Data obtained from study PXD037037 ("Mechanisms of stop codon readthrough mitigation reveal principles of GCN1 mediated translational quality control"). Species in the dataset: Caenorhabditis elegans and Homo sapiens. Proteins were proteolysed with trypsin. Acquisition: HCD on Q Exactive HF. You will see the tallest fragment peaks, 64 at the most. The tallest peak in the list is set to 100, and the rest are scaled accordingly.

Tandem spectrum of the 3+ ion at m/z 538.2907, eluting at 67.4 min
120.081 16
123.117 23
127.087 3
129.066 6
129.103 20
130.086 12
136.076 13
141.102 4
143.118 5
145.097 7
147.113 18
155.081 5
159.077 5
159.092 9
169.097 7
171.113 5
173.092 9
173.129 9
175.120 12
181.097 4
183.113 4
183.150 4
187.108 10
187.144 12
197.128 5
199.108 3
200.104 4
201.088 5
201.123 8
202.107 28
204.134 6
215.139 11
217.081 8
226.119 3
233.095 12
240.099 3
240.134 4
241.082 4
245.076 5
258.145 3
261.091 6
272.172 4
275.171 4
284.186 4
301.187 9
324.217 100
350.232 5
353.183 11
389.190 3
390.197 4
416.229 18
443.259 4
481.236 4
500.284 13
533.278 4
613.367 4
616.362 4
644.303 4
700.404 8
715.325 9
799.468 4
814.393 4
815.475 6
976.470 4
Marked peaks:
147.113  y1
443.259  y4
500.284  y5
613.367  y6
700.404  y7
799.468  y8
258.145  b2
715.325  b6
814.393  b7
129.103  y1-H2O
130.086  y1-NH3
201.123  y2-NH3
240.134  b2-H2O
Potential peptides: {"AK(+58.01)EEQAVVSLGPQAK": "70%"}